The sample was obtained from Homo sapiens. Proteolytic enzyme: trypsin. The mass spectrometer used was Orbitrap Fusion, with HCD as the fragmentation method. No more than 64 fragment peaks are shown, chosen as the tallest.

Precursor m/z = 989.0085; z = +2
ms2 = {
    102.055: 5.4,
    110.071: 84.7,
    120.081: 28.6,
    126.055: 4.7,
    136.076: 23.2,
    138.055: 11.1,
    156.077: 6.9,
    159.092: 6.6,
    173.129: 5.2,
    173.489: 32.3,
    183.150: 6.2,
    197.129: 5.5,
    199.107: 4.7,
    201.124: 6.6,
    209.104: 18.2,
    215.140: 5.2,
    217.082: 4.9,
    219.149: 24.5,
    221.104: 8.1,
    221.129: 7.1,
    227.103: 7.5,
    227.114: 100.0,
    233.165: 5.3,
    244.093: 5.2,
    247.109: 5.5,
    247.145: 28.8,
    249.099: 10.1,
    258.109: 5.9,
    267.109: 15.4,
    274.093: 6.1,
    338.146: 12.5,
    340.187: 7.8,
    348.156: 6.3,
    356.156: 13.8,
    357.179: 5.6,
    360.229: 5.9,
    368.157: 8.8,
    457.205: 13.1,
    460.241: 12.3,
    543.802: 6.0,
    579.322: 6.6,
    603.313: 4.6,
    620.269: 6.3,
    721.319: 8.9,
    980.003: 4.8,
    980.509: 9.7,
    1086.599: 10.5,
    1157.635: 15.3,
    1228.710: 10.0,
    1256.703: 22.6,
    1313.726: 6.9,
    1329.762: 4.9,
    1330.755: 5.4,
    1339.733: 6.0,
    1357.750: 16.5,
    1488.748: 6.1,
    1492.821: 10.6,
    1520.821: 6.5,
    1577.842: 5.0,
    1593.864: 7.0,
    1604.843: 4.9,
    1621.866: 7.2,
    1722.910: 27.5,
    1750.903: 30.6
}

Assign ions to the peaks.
[(102.055, "immonium E"), (110.071, "immonium H"), (120.081, "immonium F"), (136.076, "immonium Y"), (173.129, "internal VT-CO"), (201.124, "internal VT"), (209.104, "y_2-H2O"), (219.149, "a_2"), (227.114, "y_2"), (244.093, "internal EN"), (247.145, "b_2"), (249.099, "internal EH-H2O"), (267.109, "internal EH"), (338.146, "y_3-H2O"), (356.156, "y_3"), (357.179, "internal LEN"), (360.229, "b_3"), (368.157, "internal TEH"), (457.205, "y_4"), (543.802, "b_9++"), (579.322, "b_10++"), (603.313, "b_5"), (620.269, "y_5"), (721.319, "y_6"), (980.003, "parent-H2O++"), (980.509, "parent-H2O++ iso1"), (1086.599, "b_9"), (1157.635, "b_10"), (1228.710, "a_11"), (1256.703, "b_11"), (1329.762, "a_12"), (1330.755, "a_12 iso1"), (1339.733, "b_12-H2O"), (1357.750, "b_12"), (1488.748, "y_13"), (1492.821, "a_13"), (1520.821, "b_13"), (1593.864, "a_14"), (1604.843, "b_14-NH3"), (1621.866, "b_14"), (1722.910, "a_15"), (1750.903, "b_15")]

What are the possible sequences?
#1 VFLENVIRDAVTYTEHA (0.99)

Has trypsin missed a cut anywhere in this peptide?
The chain stayed uncut after R8, which makes 1.

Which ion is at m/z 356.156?
That peak, m/z 356.156, is y_3: the last 3 residues (EHA), charge 1+.